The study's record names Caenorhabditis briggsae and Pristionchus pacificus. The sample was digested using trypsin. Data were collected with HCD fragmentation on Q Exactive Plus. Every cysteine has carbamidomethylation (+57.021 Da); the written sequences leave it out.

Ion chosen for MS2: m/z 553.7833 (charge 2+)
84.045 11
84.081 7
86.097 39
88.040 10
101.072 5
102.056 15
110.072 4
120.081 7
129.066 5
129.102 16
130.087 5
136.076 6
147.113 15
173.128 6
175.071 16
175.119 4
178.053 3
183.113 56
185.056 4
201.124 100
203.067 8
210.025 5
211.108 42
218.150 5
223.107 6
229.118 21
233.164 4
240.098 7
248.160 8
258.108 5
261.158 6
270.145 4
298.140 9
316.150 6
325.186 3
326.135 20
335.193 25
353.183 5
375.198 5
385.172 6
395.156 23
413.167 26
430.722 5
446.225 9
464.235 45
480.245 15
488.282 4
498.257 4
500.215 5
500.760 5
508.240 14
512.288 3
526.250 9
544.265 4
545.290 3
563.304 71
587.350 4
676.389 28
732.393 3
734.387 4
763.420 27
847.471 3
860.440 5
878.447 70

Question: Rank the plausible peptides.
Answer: EVDSLVESTK
Estimated probability: 0.99

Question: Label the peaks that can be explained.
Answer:
84.045: E-H2O immonium
84.081: K-NH3 immonium
86.097: L/I immonium
88.040: D immonium
102.056: a1
129.102: y1-H2O
130.087: y1-NH3
147.113: y1
175.071: internal DS-CO
185.056: internal DS-H2O
201.124: a2
203.067: internal DS
211.108: b2-H2O
229.118: b2
248.160: y2
316.150: a3
326.135: b3-H2O
335.193: y3
413.167: b4-H2O
430.722: y8-H2O++
446.225: y4-H2O
464.235: y4
526.250: b5-H2O
544.265: b5
545.290: y5-H2O
563.304: y5
676.389: y6
763.420: y7
860.440: y8-H2O
878.447: y8